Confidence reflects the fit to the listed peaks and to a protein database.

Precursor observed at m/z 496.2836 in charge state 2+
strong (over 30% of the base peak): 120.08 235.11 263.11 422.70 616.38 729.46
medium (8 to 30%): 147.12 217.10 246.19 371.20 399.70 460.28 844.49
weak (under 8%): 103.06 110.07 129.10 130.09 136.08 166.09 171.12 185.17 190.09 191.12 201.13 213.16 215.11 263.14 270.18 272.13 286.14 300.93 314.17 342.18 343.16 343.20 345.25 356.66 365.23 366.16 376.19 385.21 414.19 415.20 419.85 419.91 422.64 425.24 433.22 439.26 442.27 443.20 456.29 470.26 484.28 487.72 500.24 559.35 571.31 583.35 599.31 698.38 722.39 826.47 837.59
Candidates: {"FDLGVDVVK": 0.99}
Modified residues: none
Calculated mass: 990.5386 Da
Backbone bonds with an ion: 8 of 8
Source protein: Inosine-5'-monophosphate dehydrogenase (guaB, A0A1D2KFH5)
Protein positions: 291-299
Neutral mass: 990.553 Da
Peak labels:
  120.08 F immonium
  129.10 y1-H2O
  130.09 y1-NH3
  147.12 y1
  171.12 LG internal
  215.11 VD internal
  235.11 a2
  246.19 y2
  263.11 b2
  270.18 LGV internal
  272.13 GVD internal
  286.14 DLG internal
  314.17 VDV internal
  345.25 y3
  365.23 y7++
  371.20 GVDV internal
  376.19 b3
  385.21 DLGV internal
  415.20 b4-H2O
  433.22 b4
  442.27 y4-H2O
  460.28 y4
  559.35 y5
  616.38 y6
  729.46 y7
  844.49 y8

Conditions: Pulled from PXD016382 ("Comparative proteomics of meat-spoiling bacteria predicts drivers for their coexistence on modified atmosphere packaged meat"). Protein cleavage by trypsin. Fragmentation: HCD; instrument: Q Exactive HF-X.